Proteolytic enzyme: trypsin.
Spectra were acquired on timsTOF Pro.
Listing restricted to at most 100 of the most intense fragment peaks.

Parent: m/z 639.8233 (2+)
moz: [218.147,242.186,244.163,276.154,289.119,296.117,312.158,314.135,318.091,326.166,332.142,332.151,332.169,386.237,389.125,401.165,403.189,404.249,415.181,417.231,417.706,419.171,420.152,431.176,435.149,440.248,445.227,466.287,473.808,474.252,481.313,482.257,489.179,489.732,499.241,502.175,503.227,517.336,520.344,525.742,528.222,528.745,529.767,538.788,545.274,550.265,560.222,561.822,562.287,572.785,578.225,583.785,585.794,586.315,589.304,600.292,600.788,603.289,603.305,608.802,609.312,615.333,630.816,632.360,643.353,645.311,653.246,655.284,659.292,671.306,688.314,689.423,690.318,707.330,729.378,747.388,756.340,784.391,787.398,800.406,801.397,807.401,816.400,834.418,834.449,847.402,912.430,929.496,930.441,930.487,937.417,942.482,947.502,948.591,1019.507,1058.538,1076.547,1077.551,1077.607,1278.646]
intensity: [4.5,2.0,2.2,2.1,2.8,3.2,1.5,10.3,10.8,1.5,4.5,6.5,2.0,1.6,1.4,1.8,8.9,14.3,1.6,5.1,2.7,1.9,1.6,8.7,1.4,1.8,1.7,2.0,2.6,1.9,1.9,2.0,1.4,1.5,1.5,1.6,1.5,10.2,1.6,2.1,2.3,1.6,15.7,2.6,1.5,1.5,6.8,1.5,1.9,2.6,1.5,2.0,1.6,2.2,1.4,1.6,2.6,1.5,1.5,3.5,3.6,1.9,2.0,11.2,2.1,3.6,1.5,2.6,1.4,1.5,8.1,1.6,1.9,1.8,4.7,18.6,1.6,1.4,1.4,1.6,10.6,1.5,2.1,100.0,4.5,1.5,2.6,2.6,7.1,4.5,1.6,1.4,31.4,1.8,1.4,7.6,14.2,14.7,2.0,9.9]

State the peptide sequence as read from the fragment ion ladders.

Converting the precursor at m/z 639.8233 (2+) to neutral mass gives 1277.632 Da.

y series (read from the C-terminus; start 19.018, water plus a proton):
y2 276.154: +257.136 = possibly A + W, or E + K, or R + T
y3 404.249: +128.095 = K
y4 517.336: +113.087 = L/I
y5 632.360: +115.024 = D
y6 747.388: +115.028 = D
y7 834.418: +87.030 = S
y8 947.502: +113.084 = L/I
y9 1076.547: +129.045 = E
Delta mass, final y ion to intact peptide (MH+): 202.09 = possibly A + M, or T + T

With a proton (1.007) as the starting point, the b ladder from the N-terminus reads:
b ion 332.142: +331.135 = an unassigned stretch
b ion 445.227: +113.085 = L/I

Putting the steps together: <202.09>ELSDDLK<257.136>. This is not a full sequence. I and L are not distinguished.

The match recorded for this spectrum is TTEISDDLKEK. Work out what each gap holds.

202.09: TT, 202.095 by calculation
257.136: EK, 257.138 by calculation
Its calculated mass is 1277.635 Da, and the precursor gives 1277.632.

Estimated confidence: confident, 99%
Peak identities: y7 = 834.418, y8 = 947.502, y6 = 747.388, y9-H2O²⁺ = 529.767, y9+i = 1077.551, y3 = 404.249, y9 = 1076.547, y5 = 632.360, int SDD = 318.091, b3-H2O = 314.135, y4 = 517.336, p = 1278.646, int ISDD = 431.176, y9-H2O = 1058.538, a4 = 417.231, y6-H2O = 729.378, b3 = 332.142, y8-NH3 = 930.487, y7²⁺ = 417.706, y8-H2O = 929.496, y7-H2O = 816.400, y2 = 276.154, int LK = 242.186, p-H2O²⁺ = 630.816, y8²⁺ = 474.252, y5-NH3 = 615.333, b4 = 445.227, y3-H2O = 386.237, y10²⁺ = 589.304